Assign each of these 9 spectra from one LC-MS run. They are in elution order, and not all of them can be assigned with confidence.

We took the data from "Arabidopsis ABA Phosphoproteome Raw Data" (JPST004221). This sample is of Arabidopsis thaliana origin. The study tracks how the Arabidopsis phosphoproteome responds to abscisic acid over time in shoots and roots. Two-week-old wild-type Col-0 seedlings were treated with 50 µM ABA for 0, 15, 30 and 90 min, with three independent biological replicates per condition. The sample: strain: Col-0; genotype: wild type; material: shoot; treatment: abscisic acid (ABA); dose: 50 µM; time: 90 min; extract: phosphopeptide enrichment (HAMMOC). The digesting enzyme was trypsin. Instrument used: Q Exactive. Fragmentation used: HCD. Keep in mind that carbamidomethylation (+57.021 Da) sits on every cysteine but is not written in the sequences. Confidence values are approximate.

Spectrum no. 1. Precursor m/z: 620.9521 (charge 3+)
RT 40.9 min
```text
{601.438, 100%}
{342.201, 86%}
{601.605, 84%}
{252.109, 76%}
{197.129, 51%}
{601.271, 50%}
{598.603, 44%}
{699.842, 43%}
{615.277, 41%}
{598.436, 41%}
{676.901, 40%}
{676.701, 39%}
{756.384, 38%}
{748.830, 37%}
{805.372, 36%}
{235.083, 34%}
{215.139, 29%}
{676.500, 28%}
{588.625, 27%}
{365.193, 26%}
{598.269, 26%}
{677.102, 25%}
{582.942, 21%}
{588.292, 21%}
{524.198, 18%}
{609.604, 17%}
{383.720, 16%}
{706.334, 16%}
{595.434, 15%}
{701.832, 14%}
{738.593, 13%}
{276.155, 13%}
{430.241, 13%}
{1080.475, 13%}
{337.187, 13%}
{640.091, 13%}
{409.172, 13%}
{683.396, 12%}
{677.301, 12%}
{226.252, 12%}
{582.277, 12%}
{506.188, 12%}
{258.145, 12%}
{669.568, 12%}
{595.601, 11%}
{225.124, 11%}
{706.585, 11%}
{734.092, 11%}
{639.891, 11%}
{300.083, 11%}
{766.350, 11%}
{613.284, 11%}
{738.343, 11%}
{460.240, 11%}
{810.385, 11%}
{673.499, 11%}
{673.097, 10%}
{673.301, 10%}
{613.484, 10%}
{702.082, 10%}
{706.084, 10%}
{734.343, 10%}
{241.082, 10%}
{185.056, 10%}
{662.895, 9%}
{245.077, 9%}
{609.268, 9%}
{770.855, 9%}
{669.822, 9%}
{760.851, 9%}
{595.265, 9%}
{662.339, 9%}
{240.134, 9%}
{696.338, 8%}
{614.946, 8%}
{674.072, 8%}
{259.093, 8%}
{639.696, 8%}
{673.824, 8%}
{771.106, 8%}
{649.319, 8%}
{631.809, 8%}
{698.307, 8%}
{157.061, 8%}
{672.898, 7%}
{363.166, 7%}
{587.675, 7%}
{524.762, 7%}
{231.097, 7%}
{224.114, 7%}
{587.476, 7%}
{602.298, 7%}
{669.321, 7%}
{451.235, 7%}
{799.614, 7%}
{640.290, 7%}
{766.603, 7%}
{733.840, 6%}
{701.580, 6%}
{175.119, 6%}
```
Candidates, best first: {"NHITTEWDT[Phospho]PRPSAR": 0.99}
PTMs: phosphorylation on T9 | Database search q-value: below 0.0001
Fragment annotation: 175.119 is y1, 224.114 is a2, 235.083 is b2-NH3, 252.109 is b2, 342.201 is y6²⁺, 365.193 is b3, 383.720 is y7-H3PO4²⁺, 430.241 is y4, 588.292 is precursor-H3PO4³⁺, 588.625 is precursor-H3PO4³⁺ iso1, 614.946 is precursor-H2O³⁺, 615.277 is precursor-NH3³⁺, 649.319 is y11-H3PO4²⁺, 683.396 is y6, 698.307 is y11²⁺, 699.842 is y12-H3PO4²⁺, 748.830 is y12²⁺, 756.384 is y13-H3PO4²⁺, 805.372 is y13²⁺, 1080.475 is b9-H3PO4

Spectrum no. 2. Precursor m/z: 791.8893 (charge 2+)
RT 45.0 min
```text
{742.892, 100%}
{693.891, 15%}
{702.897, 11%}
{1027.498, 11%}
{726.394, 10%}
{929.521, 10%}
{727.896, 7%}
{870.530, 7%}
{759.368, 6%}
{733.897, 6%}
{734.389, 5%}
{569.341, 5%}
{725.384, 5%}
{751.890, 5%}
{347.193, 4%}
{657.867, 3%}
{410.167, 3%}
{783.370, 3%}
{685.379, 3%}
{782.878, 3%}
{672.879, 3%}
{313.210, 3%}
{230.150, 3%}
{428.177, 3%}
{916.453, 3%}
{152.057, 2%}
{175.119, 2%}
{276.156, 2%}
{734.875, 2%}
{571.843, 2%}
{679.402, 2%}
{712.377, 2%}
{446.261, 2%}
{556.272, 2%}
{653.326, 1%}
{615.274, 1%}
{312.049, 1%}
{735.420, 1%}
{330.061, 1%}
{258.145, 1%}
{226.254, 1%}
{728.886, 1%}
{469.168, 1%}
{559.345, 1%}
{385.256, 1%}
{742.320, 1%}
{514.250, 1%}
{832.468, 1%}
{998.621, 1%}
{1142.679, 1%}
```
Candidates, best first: {"[Gln->pyro-Glu]-QNTTKPPPS[Phospho]PSPLR": 0.98}
PTMs: cyclisation to pyroglutamate on the N-terminus and phosphorylation on S9 | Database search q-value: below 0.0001 | Taxon: Arabidopsis thaliana
Fragment annotation: 175.119 is y1, 230.150 is int TK, 385.256 is y3, 410.167 is b4-H2O, 428.177 is b4, 514.250 is y9²⁺, 556.272 is b5, 569.341 is y5, 653.326 is b6, 735.420 is y7-H3PO4, 742.892 is precursor-H3PO4²⁺, 782.878 is precursor-H2O²⁺, 783.370 is precursor-NH3²⁺, 832.468 is y8-H3PO4, 916.453 is b9-H3PO4, 929.521 is y9-H3PO4, 1027.498 is y9

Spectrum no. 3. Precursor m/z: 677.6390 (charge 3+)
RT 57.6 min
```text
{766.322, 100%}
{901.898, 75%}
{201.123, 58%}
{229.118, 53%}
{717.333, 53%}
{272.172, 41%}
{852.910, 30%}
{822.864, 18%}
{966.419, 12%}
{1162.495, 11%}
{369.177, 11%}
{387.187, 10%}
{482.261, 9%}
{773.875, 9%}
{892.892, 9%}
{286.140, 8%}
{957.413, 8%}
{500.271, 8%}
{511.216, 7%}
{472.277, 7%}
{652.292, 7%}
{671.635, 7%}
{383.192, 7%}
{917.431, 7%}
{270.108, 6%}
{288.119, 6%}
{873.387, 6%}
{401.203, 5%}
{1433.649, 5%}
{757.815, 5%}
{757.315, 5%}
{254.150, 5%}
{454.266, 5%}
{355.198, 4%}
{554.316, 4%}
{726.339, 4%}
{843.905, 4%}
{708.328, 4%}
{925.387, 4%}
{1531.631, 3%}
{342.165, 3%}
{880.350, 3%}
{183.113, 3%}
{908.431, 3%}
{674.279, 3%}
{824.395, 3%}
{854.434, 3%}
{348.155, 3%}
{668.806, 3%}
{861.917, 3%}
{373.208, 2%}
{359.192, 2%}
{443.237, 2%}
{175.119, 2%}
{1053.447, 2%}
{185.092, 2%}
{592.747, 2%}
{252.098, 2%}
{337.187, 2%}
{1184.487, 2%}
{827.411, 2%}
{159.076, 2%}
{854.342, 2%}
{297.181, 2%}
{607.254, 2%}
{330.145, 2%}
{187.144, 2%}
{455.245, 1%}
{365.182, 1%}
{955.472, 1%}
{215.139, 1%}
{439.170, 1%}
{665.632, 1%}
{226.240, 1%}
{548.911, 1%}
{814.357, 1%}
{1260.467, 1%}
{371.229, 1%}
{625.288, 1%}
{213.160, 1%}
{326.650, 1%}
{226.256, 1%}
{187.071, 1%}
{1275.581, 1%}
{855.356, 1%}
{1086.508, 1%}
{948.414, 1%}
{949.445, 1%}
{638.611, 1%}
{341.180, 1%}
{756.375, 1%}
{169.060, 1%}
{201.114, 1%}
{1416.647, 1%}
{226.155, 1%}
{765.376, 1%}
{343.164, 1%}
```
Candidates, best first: {"VEGTLPSYMQASDGRS[Phospho]PR": 0.99}
PTMs: phosphorylation on S16 | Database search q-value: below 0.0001
Fragment annotation: 159.076 is int GT, 169.060 is int EG-H2O, 175.119 is y1, 185.092 is int PS, 187.071 is int EG, 187.144 is int TL-CO, 201.123 is a2, 215.139 is int TL, 229.118 is b2, 270.108 is int EGT-H2O, 272.172 is y2, 286.140 is b3, 288.119 is int EGT, 326.650 is y5²⁺, 330.145 is int PSY-H2O, 348.155 is int PSY, 359.192 is a4, 369.177 is b4-H2O, 387.187 is b4, 401.203 is int EGTL, 439.170 is y3, 472.277 is a5, 482.261 is b5-H2O, 500.271 is b5, 554.316 is y5-H3PO4, 592.747 is y10²⁺, 607.254 is int PSYMQ, 625.288 is y11-H3PO4²⁺, 652.292 is y5, 668.806 is y12-H3PO4²⁺, 671.635 is precursor-H2O³⁺, 674.279 is y11²⁺, 717.333 is y13-H3PO4²⁺, 756.375 is y7-H3PO4, 757.315 is y13-H2O²⁺, 757.815 is y13-NH3²⁺, 766.322 is y13²⁺, 773.875 is y14-H3PO4²⁺, 814.357 is y14-NH3²⁺, 822.864 is y14²⁺, 824.395 is y15-H3PO4²⁺, 827.411 is y8-H3PO4, 852.910 is y16-H3PO4²⁺, 873.387 is y15²⁺, 892.892 is y16-H2O²⁺, 901.898 is y16²⁺, 917.431 is y17-H3PO4²⁺, 925.387 is y8, 955.472 is y9-H3PO4, 957.413 is y17-H2O²⁺, 966.419 is y17²⁺, 1053.447 is y9, 1086.508 is y10-H3PO4, 1184.487 is y10, 1433.649 is y13-H3PO4, 1531.631 is y13

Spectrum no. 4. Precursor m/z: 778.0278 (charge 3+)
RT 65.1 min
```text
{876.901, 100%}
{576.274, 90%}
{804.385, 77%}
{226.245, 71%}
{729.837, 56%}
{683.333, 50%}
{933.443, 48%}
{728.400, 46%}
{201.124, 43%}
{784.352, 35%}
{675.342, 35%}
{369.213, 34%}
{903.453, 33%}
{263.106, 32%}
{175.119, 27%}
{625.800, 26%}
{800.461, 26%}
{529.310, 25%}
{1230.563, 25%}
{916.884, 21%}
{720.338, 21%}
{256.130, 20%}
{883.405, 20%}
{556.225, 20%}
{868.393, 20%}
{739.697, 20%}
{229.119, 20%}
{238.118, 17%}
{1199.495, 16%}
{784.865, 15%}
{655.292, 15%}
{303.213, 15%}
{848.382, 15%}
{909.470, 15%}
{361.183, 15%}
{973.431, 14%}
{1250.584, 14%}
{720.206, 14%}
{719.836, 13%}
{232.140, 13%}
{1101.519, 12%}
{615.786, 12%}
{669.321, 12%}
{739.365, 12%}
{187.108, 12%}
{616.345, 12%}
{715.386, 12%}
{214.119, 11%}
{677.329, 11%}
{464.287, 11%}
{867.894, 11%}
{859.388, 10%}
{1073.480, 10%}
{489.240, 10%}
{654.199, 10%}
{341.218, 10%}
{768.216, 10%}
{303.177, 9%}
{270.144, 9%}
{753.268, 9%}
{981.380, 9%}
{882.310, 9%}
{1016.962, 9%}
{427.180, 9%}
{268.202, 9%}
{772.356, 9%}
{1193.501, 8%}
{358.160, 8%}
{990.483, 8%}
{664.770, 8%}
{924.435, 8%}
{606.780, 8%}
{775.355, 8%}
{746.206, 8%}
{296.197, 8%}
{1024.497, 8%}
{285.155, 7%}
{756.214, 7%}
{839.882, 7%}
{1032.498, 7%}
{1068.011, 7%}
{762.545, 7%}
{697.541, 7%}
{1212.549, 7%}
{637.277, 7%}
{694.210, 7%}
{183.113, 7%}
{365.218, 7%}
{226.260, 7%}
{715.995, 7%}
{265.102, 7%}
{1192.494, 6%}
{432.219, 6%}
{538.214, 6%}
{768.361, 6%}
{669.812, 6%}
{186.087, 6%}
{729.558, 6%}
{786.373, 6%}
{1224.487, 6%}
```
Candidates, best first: {"VSS[Phospho]ILGQETSPEDGHWPEKR": 0.85, "VS[Phospho]SILGQETSPEDGHWPEKR": 0.05}
PTMs: phosphorylation on S3 | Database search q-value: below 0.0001
Fragment annotation (top candidate): 175.119 is y1, 187.108 is b2, 256.130 is b3-H3PO4, 303.213 is y2, 369.213 is b4-H3PO4, 529.310 is y4, 625.800 is y10²⁺, 669.321 is y11²⁺, 715.386 is y5, 715.995 is y18³⁺, 719.836 is y12²⁺, 720.338 is y12²⁺ iso1, 772.356 is precursor-NH3³⁺, 775.355 is y13-H2O²⁺, 784.352 is y13²⁺, 839.882 is y14-NH3²⁺, 848.382 is y14²⁺, 867.894 is y15-H2O²⁺, 868.393 is y15-NH3²⁺, 876.901 is y15²⁺, 909.470 is y7, 924.435 is y16-H2O²⁺, 933.443 is y16²⁺, 1024.497 is y8, 1068.011 is y19-H3PO4²⁺, 1073.480 is y18²⁺, 1250.584 is y10

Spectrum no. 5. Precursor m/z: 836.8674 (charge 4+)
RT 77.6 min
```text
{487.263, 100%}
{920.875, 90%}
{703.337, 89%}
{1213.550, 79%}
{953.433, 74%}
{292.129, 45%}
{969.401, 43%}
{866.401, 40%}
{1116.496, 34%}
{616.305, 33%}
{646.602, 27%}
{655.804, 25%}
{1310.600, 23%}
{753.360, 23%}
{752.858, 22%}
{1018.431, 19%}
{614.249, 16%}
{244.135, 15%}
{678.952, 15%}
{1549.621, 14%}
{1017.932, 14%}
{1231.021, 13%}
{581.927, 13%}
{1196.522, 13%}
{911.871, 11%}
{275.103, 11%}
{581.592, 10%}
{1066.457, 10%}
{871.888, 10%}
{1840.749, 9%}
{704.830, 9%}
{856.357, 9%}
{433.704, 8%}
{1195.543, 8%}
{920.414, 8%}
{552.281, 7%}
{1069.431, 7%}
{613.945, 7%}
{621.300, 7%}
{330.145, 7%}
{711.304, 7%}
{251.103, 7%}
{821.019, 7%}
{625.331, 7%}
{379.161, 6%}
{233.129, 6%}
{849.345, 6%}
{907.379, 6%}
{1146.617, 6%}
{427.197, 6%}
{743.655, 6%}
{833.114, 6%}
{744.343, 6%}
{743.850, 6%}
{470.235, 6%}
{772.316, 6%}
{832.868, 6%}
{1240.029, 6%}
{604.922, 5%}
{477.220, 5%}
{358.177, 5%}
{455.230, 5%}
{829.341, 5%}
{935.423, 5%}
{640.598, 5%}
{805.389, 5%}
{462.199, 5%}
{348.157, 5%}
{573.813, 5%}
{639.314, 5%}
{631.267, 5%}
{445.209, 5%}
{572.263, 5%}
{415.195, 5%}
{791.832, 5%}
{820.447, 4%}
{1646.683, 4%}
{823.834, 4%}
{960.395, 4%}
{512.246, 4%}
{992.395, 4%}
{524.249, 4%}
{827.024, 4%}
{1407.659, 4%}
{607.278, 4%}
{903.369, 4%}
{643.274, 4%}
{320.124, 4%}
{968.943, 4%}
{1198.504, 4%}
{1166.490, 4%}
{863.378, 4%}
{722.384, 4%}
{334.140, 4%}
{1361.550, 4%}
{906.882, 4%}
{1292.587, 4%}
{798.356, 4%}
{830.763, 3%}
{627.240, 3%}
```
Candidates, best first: {"YQSTYEGYGS[Phospho]PIREEPPPPYSYSEPQSR": 0.95}
PTMs: phosphorylation on S10 | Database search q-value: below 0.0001
Fragment annotation: 244.135 is y4²⁺, 251.103 is int YS, 275.103 is b2-NH3, 292.129 is b2, 330.145 is int PYS-H2O, 348.157 is int PYS, 358.177 is int PPY, 379.161 is b3, 415.195 is int REE, 433.704 is y7²⁺, 445.209 is int PPYS, 455.230 is int PPPY, 462.199 is b4-H2O, 470.235 is y4-NH3, 477.220 is y8²⁺, 487.263 is y4, 512.246 is int REEP, 552.281 is int PPPPY, 607.278 is y10²⁺, 616.305 is y5, 625.331 is int PIREE, 639.314 is int PPPPYS, 643.274 is b5, 655.804 is y11²⁺, 703.337 is y6, 722.384 is int PIREEP, 743.850 is y13-H2O²⁺, 744.343 is y13-NH3²⁺, 752.858 is y13²⁺, 753.360 is y13²⁺ iso1, 772.316 is b6, 791.832 is b13²⁺, 829.341 is b7, 856.357 is b14²⁺, 866.401 is y7, 871.888 is b15-H3PO4²⁺, 911.871 is b15-H2O²⁺, 920.414 is b16-H3PO4²⁺, 920.875 is b15²⁺, 935.423 is y8-H2O, 953.433 is y8, 960.395 is b16-H2O²⁺, 968.943 is b17-H3PO4²⁺, 969.401 is b16²⁺, 992.395 is b8, 1017.932 is b17²⁺, 1018.431 is b17²⁺ iso1, 1066.457 is b18²⁺, 1116.496 is y9, 1195.543 is y10-H2O, 1196.522 is b20²⁺, 1213.550 is y10, 1231.021 is b21-H2O²⁺, 1240.029 is b21²⁺, 1292.587 is y11-H2O, 1310.600 is y11, 1407.659 is y12, 1840.749 is b15

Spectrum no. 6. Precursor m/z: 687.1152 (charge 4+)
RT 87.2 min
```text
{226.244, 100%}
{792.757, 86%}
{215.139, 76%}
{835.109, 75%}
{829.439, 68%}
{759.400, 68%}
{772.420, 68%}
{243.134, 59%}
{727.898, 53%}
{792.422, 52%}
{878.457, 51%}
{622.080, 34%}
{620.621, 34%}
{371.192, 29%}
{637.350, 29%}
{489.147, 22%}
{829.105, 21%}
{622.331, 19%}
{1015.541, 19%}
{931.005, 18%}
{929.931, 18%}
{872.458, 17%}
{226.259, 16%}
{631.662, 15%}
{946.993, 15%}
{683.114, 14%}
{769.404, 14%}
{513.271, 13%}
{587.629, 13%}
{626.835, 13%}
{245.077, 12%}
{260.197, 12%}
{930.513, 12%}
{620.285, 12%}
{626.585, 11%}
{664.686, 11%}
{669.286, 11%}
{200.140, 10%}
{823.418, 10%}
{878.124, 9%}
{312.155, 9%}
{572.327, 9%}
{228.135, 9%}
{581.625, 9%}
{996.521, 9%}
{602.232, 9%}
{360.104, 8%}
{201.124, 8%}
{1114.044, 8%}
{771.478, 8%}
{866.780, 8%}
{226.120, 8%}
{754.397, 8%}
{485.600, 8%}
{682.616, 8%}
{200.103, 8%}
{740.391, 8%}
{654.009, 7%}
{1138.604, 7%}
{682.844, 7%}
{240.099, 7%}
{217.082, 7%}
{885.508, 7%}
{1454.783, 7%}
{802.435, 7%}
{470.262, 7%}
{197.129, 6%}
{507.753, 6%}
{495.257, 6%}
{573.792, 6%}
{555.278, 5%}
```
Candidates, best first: {"LEQVGNLVHDSVPVDKDEANNLVIK": 0.99}
PTMs: none | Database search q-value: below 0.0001
Fragment annotation: 197.129 is int VP, 200.140 is int QV-CO, 215.139 is a2, 217.082 is int DE-CO, 228.135 is int QV, 243.134 is b2, 245.077 is int DE, 260.197 is y2, 312.155 is int PVD, 371.192 is b3, 470.262 is b4, 485.600 is y13³⁺, 555.278 is int PVDKD, 572.327 is y10²⁺, 626.585 is y23⁴⁺, 626.835 is y23⁴⁺ iso1, 631.662 is y17³⁺, 664.686 is y18³⁺, 682.616 is precursor-H2O⁴⁺, 727.898 is y13²⁺, 740.391 is y20³⁺, 759.400 is y21³⁺, 771.478 is y7, 792.422 is y22³⁺, 792.757 is y22³⁺ iso1, 835.109 is y23³⁺, 878.124 is y24³⁺, 878.457 is y16²⁺, 946.993 is y17²⁺, 996.521 is y18²⁺, 1015.541 is y9, 1138.604 is y21²⁺, 1454.783 is y13

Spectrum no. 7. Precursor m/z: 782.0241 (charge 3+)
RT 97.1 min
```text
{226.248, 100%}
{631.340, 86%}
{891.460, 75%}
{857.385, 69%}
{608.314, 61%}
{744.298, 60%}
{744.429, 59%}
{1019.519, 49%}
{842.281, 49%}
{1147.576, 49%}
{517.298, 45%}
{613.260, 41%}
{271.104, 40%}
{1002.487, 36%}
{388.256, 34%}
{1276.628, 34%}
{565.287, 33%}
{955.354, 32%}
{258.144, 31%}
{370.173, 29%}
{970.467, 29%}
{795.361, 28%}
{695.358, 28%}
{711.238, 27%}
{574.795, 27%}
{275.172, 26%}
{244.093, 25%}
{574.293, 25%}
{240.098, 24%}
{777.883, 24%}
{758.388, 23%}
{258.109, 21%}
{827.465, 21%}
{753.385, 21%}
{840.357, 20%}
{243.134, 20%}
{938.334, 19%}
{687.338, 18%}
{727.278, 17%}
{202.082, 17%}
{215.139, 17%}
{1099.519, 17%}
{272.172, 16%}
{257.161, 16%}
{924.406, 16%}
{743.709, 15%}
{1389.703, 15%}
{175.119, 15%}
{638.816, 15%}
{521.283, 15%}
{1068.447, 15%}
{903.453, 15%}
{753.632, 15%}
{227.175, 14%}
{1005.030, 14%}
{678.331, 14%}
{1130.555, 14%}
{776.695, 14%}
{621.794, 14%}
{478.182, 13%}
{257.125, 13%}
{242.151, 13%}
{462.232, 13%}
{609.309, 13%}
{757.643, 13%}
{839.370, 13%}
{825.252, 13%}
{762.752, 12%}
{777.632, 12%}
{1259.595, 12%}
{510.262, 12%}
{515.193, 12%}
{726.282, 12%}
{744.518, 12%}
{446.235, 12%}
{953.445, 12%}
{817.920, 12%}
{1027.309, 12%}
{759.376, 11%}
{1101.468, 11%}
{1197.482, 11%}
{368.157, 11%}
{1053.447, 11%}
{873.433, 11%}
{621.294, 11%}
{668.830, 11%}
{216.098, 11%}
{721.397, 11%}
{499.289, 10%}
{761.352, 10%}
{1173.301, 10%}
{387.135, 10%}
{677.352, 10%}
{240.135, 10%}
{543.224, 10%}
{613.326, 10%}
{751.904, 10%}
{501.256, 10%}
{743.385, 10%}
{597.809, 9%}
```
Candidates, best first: {"SNS[Phospho]VDQMLLEQQM[Oxidation]LNELQK": 0.60, "S[Phospho]NSVDQMLLEQQM[Oxidation]LNELQK": 0.40}
Fragment annotation (top candidate): 202.082 is b2, 215.139 is int LE-CO, 216.098 is int DQ-CO, 227.175 is int LL, 240.098 is int EQ-H2O, 242.151 is int LQ, 243.134 is int LE, 244.093 is int DQ, 257.125 is int QQ, 257.161 is y2-H2O, 258.109 is int EQ, 258.144 is y2-NH3, 271.104 is b3-H3PO4, 275.172 is y2, 370.173 is b4-H3PO4, 388.256 is y3, 446.235 is y7²⁺, 499.289 is y4-H2O, 501.256 is y8-H2O²⁺, 510.262 is y8²⁺, 517.298 is y4, 565.287 is y9-H2O²⁺, 574.293 is y9²⁺, 574.795 is y9²⁺ iso1, 613.260 is b6-H3PO4, 613.326 is y5-H2O, 631.340 is y5, 638.816 is y10²⁺, 695.358 is y11²⁺, 711.238 is b6, 743.385 is y12-NH3²⁺, 744.298 is b7-H3PO4, 744.429 is y6, 751.904 is y12²⁺, 825.252 is b7-NH3, 827.465 is y7-CH4SO, 842.281 is b7, 857.385 is b8-H3PO4, 891.460 is y7, 938.334 is b8-NH3, 955.354 is b8, 970.467 is b9-H3PO4, 1002.487 is y8-NH3, 1019.519 is y8, 1068.447 is b9, 1099.519 is b10-H3PO4, 1130.555 is y9-NH3, 1147.576 is y9, 1197.482 is b10, 1259.595 is y10-NH3, 1276.628 is y10, 1389.703 is y11

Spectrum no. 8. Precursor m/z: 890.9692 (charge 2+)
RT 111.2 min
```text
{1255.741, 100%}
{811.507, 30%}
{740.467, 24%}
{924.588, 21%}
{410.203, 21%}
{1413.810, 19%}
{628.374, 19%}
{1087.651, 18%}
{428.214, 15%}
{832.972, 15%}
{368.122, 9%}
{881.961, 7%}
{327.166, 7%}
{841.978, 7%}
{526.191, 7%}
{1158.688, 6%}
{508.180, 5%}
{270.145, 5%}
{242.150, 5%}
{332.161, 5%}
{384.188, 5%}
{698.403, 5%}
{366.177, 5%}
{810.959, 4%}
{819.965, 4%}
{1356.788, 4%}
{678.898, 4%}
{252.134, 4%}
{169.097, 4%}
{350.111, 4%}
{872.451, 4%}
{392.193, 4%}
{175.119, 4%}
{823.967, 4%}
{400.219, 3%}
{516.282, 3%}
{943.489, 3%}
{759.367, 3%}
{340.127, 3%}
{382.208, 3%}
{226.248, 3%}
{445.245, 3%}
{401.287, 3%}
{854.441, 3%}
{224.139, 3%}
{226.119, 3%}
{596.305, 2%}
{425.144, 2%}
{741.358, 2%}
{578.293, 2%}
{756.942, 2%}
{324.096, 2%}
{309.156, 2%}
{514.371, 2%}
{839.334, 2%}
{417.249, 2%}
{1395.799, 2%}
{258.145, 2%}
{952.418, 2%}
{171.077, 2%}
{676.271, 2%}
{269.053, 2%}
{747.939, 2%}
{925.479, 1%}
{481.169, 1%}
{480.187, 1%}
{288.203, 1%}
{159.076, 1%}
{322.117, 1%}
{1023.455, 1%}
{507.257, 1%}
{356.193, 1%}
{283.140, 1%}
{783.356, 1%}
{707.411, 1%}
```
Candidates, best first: {"S[Phospho]TVGTPAYIAPEILLR": 0.60, "ST[Phospho]VGTPAYIAPEILLR": 0.35}
Fragment annotation (top candidate): 159.076 is int GT, 169.097 is int PA, 171.077 is b2-H3PO4, 175.119 is y1, 258.145 is int TVG, 269.053 is b2, 270.145 is b3-H3PO4, 288.203 is y2, 327.166 is b4-H3PO4, 332.161 is int PAY, 340.127 is a3, 350.111 is b3-H2O, 368.122 is b3, 401.287 is y3, 425.144 is b4, 428.214 is b5-H3PO4, 445.245 is int PAYI, 508.180 is b5-H2O, 514.371 is y4, 516.282 is int PAYIA, 526.191 is b5, 596.305 is b7-H3PO4, 628.374 is y11²⁺, 676.271 is b7-H2O, 678.898 is y12²⁺, 698.403 is y13-H2O²⁺, 707.411 is y13²⁺, 740.467 is y6, 747.939 is y14-H2O²⁺, 756.942 is y14²⁺, 759.367 is b8-H3PO4, 811.507 is y7, 839.334 is b8-H2O, 841.978 is precursor-H3PO4²⁺, 872.451 is b9-H3PO4, 881.961 is precursor-H2O²⁺, 924.588 is y8, 943.489 is b10-H3PO4, 952.418 is b9-H2O, 1023.455 is b10-H2O, 1087.651 is y9, 1158.688 is y10, 1255.741 is y11, 1356.788 is y12, 1395.799 is y13-H2O, 1413.810 is y13

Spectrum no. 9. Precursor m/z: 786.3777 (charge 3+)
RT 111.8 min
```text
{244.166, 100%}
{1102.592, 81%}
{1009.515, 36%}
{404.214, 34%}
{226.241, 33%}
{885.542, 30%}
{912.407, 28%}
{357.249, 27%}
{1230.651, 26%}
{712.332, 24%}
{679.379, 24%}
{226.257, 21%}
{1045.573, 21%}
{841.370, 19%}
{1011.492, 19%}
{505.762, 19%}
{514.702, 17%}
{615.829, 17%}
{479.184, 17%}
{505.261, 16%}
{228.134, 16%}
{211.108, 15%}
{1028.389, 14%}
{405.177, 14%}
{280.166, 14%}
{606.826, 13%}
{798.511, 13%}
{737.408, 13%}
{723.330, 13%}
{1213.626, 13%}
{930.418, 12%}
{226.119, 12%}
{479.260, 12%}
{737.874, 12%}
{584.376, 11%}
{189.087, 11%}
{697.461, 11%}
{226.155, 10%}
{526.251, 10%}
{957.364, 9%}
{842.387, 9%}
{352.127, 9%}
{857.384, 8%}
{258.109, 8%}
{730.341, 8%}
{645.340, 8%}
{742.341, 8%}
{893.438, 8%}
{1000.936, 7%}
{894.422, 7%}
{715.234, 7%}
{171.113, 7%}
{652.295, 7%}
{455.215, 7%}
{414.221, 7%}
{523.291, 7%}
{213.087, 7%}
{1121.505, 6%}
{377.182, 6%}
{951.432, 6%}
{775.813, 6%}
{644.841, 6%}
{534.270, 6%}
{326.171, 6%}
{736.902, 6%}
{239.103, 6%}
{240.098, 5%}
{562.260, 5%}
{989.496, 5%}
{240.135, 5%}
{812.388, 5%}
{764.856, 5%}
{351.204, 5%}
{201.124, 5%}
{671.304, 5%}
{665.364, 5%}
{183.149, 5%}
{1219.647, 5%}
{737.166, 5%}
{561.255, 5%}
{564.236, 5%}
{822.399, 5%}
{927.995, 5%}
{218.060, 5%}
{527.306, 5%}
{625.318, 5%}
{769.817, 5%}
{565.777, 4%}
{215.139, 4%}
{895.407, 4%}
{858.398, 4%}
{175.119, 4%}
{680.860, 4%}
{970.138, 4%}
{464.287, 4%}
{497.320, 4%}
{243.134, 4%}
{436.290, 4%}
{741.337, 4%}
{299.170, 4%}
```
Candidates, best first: {"TSS[Phospho]FPDIEAVQGCSTLNLLPK": 0.80, "TS[Phospho]SFPDIEAVQGCSTLNLLPK": 0.10, "T[Phospho]SSFPDIEAVQGCSTLNLLPK": 0.05}
Fragment annotation (top candidate): 189.087 is b2, 226.155 is y2-H2O, 244.166 is y2, 258.109 is b3-H3PO4, 299.170 is int AVQ, 326.171 is int PDI, 357.249 is y3, 405.177 is b4-H3PO4, 455.215 is int PDIE, 523.291 is y9²⁺, 526.251 is int PDIEA, 584.376 is y5, 606.826 is y11-H2O²⁺, 615.829 is y11²⁺, 625.318 is int PDIEAV, 665.364 is y12²⁺, 697.461 is y6, 715.234 is b6, 730.341 is b7-H3PO4, 798.511 is y7, 885.542 is y8, 930.418 is b9-H3PO4, 957.364 is b8, 1028.389 is b9, 1045.573 is y9, 1102.592 is y10, 1213.626 is y11-NH3, 1230.651 is y11